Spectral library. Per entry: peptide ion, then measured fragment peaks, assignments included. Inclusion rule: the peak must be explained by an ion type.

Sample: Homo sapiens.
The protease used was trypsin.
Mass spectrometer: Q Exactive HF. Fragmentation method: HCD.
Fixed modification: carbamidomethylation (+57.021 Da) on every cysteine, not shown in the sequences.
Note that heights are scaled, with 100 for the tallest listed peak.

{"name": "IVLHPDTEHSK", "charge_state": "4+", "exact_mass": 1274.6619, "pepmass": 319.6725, "ms2": {"102.055": [7, "imm. E"],"110.071": [100, "imm. H"],"129.102": [46, "y1-H2O"],"130.086": [42, "y1-NH3"],"147.113": [69, "y1"],"185.164": [29, "a2"],"213.159": [6, "b2"],"317.481": [9, "y8+++"],"350.219": [9, "int(VLH)"],"353.193": [6, "y3-H2O"],"371.200": [9, "y3"],"398.185": [6, "y7-H2O++"],"407.189": [19, "y7++"],"466.713": [7, "y8-H2O++"],"475.717": [8, "y8++"],"601.294": [7, "y5"],"716.320": [10, "y6"],"813.372": [18, "y7"]}}
Certainty: confident, 99%

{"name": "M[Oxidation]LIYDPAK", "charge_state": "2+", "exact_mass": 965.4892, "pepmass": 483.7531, "ms2": {"104.053": [12, "imm. M"],"129.102": [43, "y1-H2O"],"130.086": [17, "y1-NH3"],"136.075": [100, "imm. Y"],"147.113": [32, "y1"],"197.128": [8, "b2-CH4SO"],"201.123": [12, "y2-NH3"],"218.149": [6, "y2"],"233.131": [30, "a2"],"261.126": [11, "b2"],"315.202": [50, "y3"],"374.211": [10, "b3"],"430.230": [6, "y4"],"593.292": [13, "y5"],"706.376": [15, "y6"]}}
Certainty: confident, 99%